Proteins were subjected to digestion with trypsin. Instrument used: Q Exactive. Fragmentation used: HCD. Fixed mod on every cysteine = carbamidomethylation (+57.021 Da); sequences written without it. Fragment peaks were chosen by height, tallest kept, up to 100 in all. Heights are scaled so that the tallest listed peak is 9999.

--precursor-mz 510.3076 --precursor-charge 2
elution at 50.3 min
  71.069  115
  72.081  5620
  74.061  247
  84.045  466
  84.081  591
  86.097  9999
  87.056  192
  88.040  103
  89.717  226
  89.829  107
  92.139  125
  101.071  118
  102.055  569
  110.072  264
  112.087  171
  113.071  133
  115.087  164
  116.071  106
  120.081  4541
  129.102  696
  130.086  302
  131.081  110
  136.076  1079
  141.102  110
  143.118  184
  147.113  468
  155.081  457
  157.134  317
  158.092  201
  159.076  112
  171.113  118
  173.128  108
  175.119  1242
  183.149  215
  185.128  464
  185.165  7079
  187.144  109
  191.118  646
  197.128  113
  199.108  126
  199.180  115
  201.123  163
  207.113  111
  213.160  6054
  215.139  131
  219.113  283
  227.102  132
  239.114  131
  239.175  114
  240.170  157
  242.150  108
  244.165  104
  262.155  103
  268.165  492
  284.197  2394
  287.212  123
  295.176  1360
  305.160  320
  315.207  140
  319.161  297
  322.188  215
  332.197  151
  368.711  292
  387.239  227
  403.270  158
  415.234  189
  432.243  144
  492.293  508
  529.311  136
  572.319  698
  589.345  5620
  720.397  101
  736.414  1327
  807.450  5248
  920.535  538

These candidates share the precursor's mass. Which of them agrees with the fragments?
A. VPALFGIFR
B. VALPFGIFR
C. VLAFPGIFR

(C)

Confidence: 0.99
Fragment matches: 72.081 V immonium | 86.097 L/I immonium | 112.087 R-NH3 immonium | 120.081 F immonium | 143.118 internal GI-CO | 155.081 internal PG | 157.134 internal LA-CO | 158.092 y1-NH3 | 171.113 internal GI | 175.119 y1 | 185.128 internal LA | 185.165 a2 | 191.118 internal AF-CO | 213.160 b2 | 219.113 internal AF | 268.165 internal PGI | 284.197 b3 | 295.176 y5++ | 305.160 y2-NH3 | 322.188 y2 | 332.197 internal LAF | 368.711 y6++ | 415.234 internal FPGI | 492.293 y4 | 572.319 y5-NH3 | 589.345 y5 | 736.414 y6 | 807.450 y7 | 920.535 y8